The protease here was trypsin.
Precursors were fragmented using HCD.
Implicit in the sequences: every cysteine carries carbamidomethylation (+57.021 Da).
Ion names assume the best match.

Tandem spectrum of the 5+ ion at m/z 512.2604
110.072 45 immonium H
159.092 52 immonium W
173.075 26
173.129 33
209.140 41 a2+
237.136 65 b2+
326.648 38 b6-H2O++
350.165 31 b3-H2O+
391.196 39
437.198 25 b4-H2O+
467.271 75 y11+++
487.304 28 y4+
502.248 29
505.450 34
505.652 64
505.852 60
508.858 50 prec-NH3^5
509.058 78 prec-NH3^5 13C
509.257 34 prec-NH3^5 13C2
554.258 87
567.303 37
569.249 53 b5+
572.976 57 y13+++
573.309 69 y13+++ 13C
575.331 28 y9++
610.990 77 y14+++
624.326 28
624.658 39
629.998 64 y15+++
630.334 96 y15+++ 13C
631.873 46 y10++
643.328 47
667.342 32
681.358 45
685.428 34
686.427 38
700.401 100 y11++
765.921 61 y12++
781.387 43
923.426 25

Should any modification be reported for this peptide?
Negative.

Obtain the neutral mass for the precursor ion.
Evaluating 5 × (m/z − 1.00728) gives 2556.266 Da.

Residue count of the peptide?
Number of residues: 21.

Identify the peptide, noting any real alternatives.
HVMSNTGNWMHIRYQSKLQAR
Match confidence: 99%
Runners-up: none